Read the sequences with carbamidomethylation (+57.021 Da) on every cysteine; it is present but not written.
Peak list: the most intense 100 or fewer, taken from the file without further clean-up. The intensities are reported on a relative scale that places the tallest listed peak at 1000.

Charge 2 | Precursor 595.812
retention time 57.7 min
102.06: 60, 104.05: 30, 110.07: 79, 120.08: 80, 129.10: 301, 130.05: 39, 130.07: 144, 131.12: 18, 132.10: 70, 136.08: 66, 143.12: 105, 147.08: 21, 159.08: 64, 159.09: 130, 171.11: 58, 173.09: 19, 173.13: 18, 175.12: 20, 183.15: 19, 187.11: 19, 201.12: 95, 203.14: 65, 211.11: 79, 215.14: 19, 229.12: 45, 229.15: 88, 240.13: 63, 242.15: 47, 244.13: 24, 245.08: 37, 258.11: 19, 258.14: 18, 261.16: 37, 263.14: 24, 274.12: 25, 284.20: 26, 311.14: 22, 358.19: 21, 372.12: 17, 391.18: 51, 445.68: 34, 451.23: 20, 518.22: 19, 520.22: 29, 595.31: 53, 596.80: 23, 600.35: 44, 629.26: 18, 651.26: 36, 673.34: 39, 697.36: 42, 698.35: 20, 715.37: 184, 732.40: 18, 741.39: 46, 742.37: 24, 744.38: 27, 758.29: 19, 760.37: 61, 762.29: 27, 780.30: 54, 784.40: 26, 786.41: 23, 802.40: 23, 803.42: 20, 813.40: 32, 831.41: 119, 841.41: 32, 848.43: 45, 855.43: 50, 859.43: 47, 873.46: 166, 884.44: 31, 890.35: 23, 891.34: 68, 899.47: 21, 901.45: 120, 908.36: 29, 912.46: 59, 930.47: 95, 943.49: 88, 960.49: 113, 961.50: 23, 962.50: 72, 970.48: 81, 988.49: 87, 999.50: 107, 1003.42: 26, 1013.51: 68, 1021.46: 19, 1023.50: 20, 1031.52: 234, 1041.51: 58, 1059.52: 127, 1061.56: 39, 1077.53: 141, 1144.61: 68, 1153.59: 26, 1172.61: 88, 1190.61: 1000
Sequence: [Acetyl]-SVSRKDWSAL [99%]
Formula: C52H83N15O17 | Monoisotopic mass: 1189.6091 Da | Bond coverage: 7 of 9 | Organism: Mus musculus | Residues whose order the peaks leave open: S3-K5
Ion assignments: a1 102.06, b1 130.05, y1 132.10, imm W 159.09, a2 201.12, y2 203.14, b2-H2O 211.11, b2 229.12, b6++ 358.19, b7++ 451.23, b5 600.35, b6-H2O 697.36, b6 715.37, a7 873.46, b7 901.45, a8 960.49, y8 962.50, b8-H2O 970.48, b8 988.49, b9-H2O 1041.51, b9 1059.52, parent 1190.61

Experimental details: Sampled organism(s): Mus musculus. Protease treatment was omitted before the peptides were measured. The data come from Q Exactive.